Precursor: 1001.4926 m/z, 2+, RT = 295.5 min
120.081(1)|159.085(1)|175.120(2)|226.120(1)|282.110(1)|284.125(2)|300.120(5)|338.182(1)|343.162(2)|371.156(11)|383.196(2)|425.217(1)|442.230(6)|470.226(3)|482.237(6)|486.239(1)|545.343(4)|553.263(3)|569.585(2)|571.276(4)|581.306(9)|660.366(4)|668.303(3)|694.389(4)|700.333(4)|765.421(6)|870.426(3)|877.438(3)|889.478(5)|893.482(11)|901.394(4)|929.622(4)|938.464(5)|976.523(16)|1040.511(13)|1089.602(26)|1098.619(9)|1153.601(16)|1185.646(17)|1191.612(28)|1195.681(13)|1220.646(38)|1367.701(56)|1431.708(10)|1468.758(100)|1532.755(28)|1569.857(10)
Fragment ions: 175.12 -> y1 +R; 338.18 -> y2 +Y; 425.22 -> y3 +S; 482.24 -> y4 +G; 581.31 -> y5 +V; 694.39 -> y6 +I; 765.42 -> y7 +A; 893.48 -> y8 +Q; 1040.51 -> y9 +M[+15.9949]; 1153.60 -> y10 +L; 1431.71 -> y12 +FM; 1532.76 -> y13 +T; 300.12 -> b3 +SPD; 371.16 -> b4 +A; 470.23 -> b5 +V; 571.28 -> b6 +T; 976.52 -> y9-CH4SO; 1089.60 -> y10-CH4SO; 1220.65 -> y11-CH4SO; 1468.76 -> y13-CH4SO; 282.11 -> b3-H2O; 553.26 -> b6-H2O; 700.33 -> b7-H2O; 343.16 -> a4; 442.23 -> a5; 284.13 -> internal PDA; 383.20 -> internal PDAV; 120.08 -> imm. F
Best candidate: SPDAVTFMLM[+15.9949]QAIVGSYR - 99%
Chemical formula: C88H140N22O27S2; Intensity explained: 66%; Organism: Toxoplasma gondii; Precursor neutral mass: 2000.971 Da

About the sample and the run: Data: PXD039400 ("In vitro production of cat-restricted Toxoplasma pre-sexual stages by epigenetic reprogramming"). The study's record names Homo sapiens and Toxoplasma gondii RH. Infected human fibroblasts were lysed in cell lysis buffer. Proteins were stacked on a NuPAGE gel and digested in-gel with trypsin. NanoLC-MS/MS used a 200 cm µPAC column, a 360-min gradient and a Q Exactive HF. Sample conditions: strain: RH AP2XII-1 mAID / AP2XI-2 mAID; material: infected human foreskin fibroblast cells; genotype: AP2XII-1 and AP2XI-2 conditional double knockdown (auxin-inducible degron); treatment: indole-3-acetic acid (AP2 depletion); time: 48 h; medium: DMEM with 10% fetal bovine serum. Proteolysis: trypsin. Spectra from Q Exactive HF.